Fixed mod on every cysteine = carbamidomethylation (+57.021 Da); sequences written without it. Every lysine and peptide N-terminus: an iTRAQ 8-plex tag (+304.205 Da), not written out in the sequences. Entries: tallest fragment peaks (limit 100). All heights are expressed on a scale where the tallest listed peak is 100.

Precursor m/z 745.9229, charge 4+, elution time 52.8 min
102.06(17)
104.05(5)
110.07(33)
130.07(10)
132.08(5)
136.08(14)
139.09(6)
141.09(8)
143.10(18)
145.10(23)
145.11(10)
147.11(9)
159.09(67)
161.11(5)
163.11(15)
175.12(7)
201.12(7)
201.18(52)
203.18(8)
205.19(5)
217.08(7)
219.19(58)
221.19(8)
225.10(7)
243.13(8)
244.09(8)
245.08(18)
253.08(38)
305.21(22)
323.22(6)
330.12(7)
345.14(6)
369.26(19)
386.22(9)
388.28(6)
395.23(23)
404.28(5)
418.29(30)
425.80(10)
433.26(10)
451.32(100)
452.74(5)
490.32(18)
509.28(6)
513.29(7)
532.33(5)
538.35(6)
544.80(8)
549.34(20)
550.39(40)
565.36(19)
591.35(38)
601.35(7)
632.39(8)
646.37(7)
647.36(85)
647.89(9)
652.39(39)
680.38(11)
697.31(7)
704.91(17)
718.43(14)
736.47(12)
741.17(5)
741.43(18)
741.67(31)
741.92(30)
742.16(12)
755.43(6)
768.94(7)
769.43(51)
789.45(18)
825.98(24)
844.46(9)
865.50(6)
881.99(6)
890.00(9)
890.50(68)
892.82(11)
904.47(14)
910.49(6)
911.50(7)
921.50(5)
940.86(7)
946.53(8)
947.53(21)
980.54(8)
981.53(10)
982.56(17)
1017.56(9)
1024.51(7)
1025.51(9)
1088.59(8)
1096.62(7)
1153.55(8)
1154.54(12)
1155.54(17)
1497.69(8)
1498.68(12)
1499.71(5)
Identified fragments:
y(1) +K 451.32
y(2) +N 565.36
y(3) +S 652.39
y(4) +H 789.45
y(4)(2+) 395.23
y(5) +D 904.47
y(5)(2+) 452.74
y(6) +L 1017.56
y(6)(2+) 509.28
y(7) +A 1088.59
y(7)(2+) 544.80
y(8)(2+) +I 601.35
b(1)(2+) +K 369.26
b(2)(2+) +L 425.80
b(3)(2+) +E 490.32
b(5)(2+) +SD 591.35
b(6)(2+) +I 647.89
b(7)(2+) +N 704.91
b(8)(2+) +E 769.43
b(9)(2+) +L 825.98
b(10)(2+) +E 890.50
b(12)(2+) +IA 982.56
b(14)(2+) +LD 1096.62
y(4)-H2O(2+) 386.22
b(10)-NH3(2+) 881.99
precursor-H2O(4+) 741.43
precursor-NH3(4+) 741.67
imm(E) 102.06
imm(H) 110.07
precursor-NH3(4+) M+1 741.92
Leading candidate: KLESDINELEIALDHSNK (0.99)
PTMs: only the fixed ones
Formula: C109[13C]21H218N33[15N]3O42
Calculated monoisotopic mass: 2979.6645 Da
Precursor mass error: -0.7 ppm
Intensity explained: 42%
Cleavages seen: 16 of 17
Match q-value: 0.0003
Measured neutral mass: 2979.662 Da
Order taken from the database: S4-D5

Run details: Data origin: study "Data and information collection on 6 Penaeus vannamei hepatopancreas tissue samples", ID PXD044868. The sample was taken from Penaeus vannamei. Sample conditions: material: hepatopancreas; treatment: white spot syndrome virus infection; time: 12 h post infection. Enzymatic digestion was performed using trypsin. The instrument used was Q Exactive HF.